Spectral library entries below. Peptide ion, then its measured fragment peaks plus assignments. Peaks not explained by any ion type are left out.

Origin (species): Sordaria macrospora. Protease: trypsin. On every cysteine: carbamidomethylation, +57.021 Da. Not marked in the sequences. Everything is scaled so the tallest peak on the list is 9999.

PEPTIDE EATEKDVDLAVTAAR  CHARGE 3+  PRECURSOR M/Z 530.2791
mass=112.087; rel_int=142; label=immonium R-NH3
mass=143.118; rel_int=957; label=internal AV-CO
mass=158.092; rel_int=474; label=y1-NH3
mass=171.113; rel_int=483; label=internal AV
mass=173.092; rel_int=1122; label=a2
mass=173.129; rel_int=371; label=internal VT-CO
mass=175.119; rel_int=2113; label=y1
mass=183.076; rel_int=487; label=b2-H2O
mass=185.129; rel_int=345; label=internal LA
mass=201.087; rel_int=364; label=b2
mass=201.123; rel_int=902; label=internal VT
mass=209.624; rel_int=144; label=y4 2+
mass=229.127; rel_int=745; label=y2-NH3
mass=231.098; rel_int=251; label=internal TE
mass=240.134; rel_int=256; label=internal EK-H2O
mass=244.130; rel_int=331; label=internal KD
mass=246.156; rel_int=626; label=y2
mass=258.146; rel_int=130; label=internal EK
mass=284.124; rel_int=361; label=b3-H2O
mass=300.166; rel_int=487; label=y3-NH3
mass=317.194; rel_int=2127; label=y3
mass=330.129; rel_int=242; label=internal DVD
mass=400.230; rel_int=152; label=y4-H2O
mass=401.214; rel_int=337; label=y4-NH3
mass=418.241; rel_int=9999; label=y4
mass=458.224; rel_int=423; label=internal KDVD
mass=499.298; rel_int=427; label=y5-H2O
mass=517.309; rel_int=8525; label=y5
mass=570.337; rel_int=286; label=y6-H2O
mass=588.346; rel_int=4895; label=y6
mass=656.289; rel_int=1254; label=b6-H2O
mass=674.298; rel_int=421; label=b6
mass=701.432; rel_int=690; label=y7
mass=755.357; rel_int=834; label=b7-H2O
mass=773.370; rel_int=418; label=b7
mass=816.451; rel_int=470; label=y8
mass=870.385; rel_int=4213; label=b8-H2O
mass=888.395; rel_int=2612; label=b8
mass=1001.474; rel_int=567; label=b9
mass=1030.554; rel_int=405; label=y10
mass=1054.511; rel_int=487; label=b10-H2O
mass=1072.525; rel_int=723; label=b10
How sure: firm